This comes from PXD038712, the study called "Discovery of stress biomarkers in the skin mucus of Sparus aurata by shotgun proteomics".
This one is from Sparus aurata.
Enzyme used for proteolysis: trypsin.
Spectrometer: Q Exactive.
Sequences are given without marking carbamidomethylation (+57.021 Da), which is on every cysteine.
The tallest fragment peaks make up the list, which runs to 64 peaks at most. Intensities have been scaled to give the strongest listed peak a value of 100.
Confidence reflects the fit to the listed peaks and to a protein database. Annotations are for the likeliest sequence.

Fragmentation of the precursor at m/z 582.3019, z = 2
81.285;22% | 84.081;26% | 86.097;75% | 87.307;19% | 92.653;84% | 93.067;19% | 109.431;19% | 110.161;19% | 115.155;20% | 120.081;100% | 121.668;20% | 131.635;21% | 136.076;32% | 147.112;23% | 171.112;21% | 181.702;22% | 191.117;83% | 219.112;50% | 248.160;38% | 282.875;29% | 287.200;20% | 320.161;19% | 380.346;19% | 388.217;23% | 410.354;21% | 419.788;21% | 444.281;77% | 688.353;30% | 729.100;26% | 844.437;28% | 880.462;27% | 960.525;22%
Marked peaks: 147.112 = y1 +K; 248.160 = y2 +T; 444.281 = y4 +PV; 688.353 = y6 +ED; 844.437 = y8 +GV; 219.112 = b2 +AF; 320.161 = b3 +T; 191.117 = a2; 84.081 = imm(K-NH3); 120.081 = imm(F)
Peptide: AFTGVEDPVTK
Estimated probability: 0.99
Modified residues: none
Calculated mass: 1162.5870 Da
Precursor error: +1.9 ppm
Taxon: Sparus aurata
Order not fixed by the main ion series: A1-F2, G4-V5, E6-D7, P8-V9